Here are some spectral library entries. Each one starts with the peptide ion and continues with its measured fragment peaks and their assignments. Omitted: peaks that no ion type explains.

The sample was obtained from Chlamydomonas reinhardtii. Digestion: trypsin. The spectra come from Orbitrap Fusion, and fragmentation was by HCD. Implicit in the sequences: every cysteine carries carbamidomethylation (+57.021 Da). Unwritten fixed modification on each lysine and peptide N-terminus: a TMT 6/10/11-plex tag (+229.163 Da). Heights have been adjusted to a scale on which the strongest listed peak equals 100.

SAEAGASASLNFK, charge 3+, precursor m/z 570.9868
159.076=6 [AS internal] 173.129=10 [SL-CO internal] 201.124=4 [SL internal] 230.170=12 [whole tag] 376.276=50 [y_1]
517.283=18 [b_3] 523.345=62 [y_2] 588.319=21 [b_4] 620.362=24 [y_3-NH3] 627.327=6 [b_5-H2O]
637.388=100 [y_3] 645.342=56 [b_5] 688.386=8 [a_6] 716.379=64 [b_6] 733.445=10 [y_4-NH3]
750.473=24 [y_4] 785.400=39 [b_7-H2O] 803.410=30 [b_7] 820.478=11 [y_5-NH3] 837.505=26 [y_5]
856.437=6 [b_8-H2O] 874.448=21 [b_8] 908.533=5 [y_6] 943.471=42 [b_9-H2O] 961.480=28 [b_9]
How sure: 99%

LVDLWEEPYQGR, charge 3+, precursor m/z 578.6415
102.055=7 [imm E] 136.076=5 [imm Y] 159.092=56 [imm W] 175.119=4 [y_1] 230.171=4 [whole tag]
232.141=8 [y_2] 233.127=5 [PY-CO internal] 241.082=4 [EE-H2O internal] 259.092=4 [EE internal] 261.123=3 [PY internal]
310.661=16 [y_5(2+)] 315.260=3 [a_1] 316.129=3 [WE internal] 343.174=4 [y_3-NH3] 343.254=8 [b_1]
360.199=9 [y_3] 389.182=5 [PYQ internal] 442.323=7 [b_2] 523.263=17 [y_4] 557.350=85 [b_3]
603.291=5 [y_5-NH3] 620.316=100 [y_5] 642.438=6 [a_4] 670.435=90 [b_4] 731.349=8 [y_6-H2O]
749.359=30 [y_6] 828.515=9 [a_5] 856.510=34 [b_5] 860.391=9 [y_7-H2O] 878.402=31 [y_7]
985.557=16 [b_6] 1064.484=3 [y_8] 1114.599=5 [b_7]
How sure: 99%

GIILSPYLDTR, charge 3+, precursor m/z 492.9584
136.075=13 [imm Y] 175.119=18 [y_1] 230.170=24 [whole tag] 233.129=19 [PY-CO internal] 261.123=12 [PY internal]
276.166=76 [y_2] 372.282=12 [a_2] 382.702=14 [y_6(2+)] 400.277=38 [b_2] 489.235=12 [PYLD internal]
504.276=25 [y_4] 513.360=100 [b_3] 626.443=46 [b_4] 667.342=38 [y_5] 685.482=9 [a_5]
695.468=17 [b_5-H2O] 713.472=33 [b_5] 764.394=64 [y_6] 851.423=21 [y_7]
How sure: 99%

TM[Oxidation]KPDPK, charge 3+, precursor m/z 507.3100
230.171=6 [whole tag] 303.223=2 [a_1] 376.276=3 [y_1] 473.330=40 [y_2] 485.977=100 [precursor-CH4SO(3+)]
501.308=2 [precursor-H2O(3+)] 524.300=18 [b_5(2+)] 685.409=3 [y_4] 983.587=1 [b_5-CH4SO]
How sure: 95%

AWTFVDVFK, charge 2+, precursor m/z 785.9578
230.170=100 [whole tag] 273.211=25 [a_1] 301.208=62 [b_1] 376.276=75 [y_1] 487.285=48 [b_2]
523.343=48 [y_2] 588.336=35 [b_3] 622.412=75 [y_3] 735.411=57 [b_4] 737.433=44 [y_4]
776.943=68 [precursor-H2O(2+)] 834.469=37 [b_5] 836.519=26 [y_5] 949.501=80 [b_6] 983.575=37 [y_6]
1048.562=33 [b_7] 1066.598=31 [y_7-H2O] 1067.609=44 [y_7-NH3] 1084.625=52 [y_7]
How sure: 99%